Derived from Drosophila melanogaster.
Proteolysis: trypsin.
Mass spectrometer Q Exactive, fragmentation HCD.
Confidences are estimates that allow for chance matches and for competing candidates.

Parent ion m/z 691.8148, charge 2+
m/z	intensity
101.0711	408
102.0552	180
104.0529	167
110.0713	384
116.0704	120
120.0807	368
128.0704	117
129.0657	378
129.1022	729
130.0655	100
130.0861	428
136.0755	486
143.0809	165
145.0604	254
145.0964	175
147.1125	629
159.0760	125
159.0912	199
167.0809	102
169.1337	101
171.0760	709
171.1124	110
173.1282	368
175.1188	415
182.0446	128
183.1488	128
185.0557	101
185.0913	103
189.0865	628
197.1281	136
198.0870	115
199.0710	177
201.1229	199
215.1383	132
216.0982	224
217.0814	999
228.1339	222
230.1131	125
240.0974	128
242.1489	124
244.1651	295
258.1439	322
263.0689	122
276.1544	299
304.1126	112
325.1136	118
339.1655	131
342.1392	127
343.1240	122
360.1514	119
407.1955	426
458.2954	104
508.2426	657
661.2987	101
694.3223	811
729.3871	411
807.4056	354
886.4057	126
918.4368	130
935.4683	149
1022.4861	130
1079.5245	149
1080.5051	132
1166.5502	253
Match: TN(deam)SGSQIWTMEK
Conf.: 0.98
Formula: C58H91N15O22S; Mass error: -2.4 ppm; Intensity explained: 56%; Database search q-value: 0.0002; Residues whose order the peaks leave open: T1-N2
Labelled peaks: 101.07 [imm(Q)], 102.06 [imm(E)], 104.05 [imm(M)], 129.10 [y1-18], 130.09 [y1-17], 145.06 [int SG], 147.11 [y1], 159.09 [imm(W)], 189.09 [a2], 198.09 [int SQ-18], 199.07 [b2-18], 216.10 [int SQ], 217.08 [b2], 242.15 [int QI], 258.14 [y2-18], 276.15 [y2], 304.11 [b3], 343.12 [b4-18], 360.15 [int SGSQ], 407.20 [y3], 508.24 [y4], 694.32 [y5], 807.41 [y6], 918.44 [y7-17], 935.47 [y7], 1022.49 [y8], 1079.52 [y9], 1166.55 [y10]